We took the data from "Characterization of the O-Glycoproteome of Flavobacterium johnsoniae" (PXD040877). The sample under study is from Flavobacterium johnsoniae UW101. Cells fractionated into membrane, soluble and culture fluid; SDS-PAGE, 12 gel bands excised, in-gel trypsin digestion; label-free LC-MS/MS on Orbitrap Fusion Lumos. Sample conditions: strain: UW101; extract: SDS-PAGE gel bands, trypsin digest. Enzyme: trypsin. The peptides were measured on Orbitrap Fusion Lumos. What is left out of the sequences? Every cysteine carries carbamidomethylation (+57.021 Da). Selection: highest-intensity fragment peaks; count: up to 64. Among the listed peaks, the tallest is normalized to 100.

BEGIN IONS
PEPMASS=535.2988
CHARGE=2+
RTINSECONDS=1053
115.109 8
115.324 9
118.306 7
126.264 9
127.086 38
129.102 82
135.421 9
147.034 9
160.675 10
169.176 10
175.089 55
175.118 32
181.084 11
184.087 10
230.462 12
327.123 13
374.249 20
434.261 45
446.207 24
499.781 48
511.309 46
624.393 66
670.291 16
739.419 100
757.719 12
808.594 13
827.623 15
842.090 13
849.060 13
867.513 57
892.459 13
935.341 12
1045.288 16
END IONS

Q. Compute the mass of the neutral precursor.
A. 1068.583 Da. Working: subtract the proton mass 1.00728 from the m/z, then multiply by 2.

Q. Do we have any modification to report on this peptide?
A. Negative.

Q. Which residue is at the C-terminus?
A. R, that is, arginine.

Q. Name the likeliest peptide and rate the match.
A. AMKDLHAKR
Probability correct: 0.99
Lower-ranked matches: none close

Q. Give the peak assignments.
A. a2 = 175.089, y1 = 175.118, y3 = 374.249, y7^2+ = 434.261, b4 = 446.207, y8^2+ = 499.781, y4 = 511.309, y5 = 624.393, y6 = 739.419, y7 = 867.513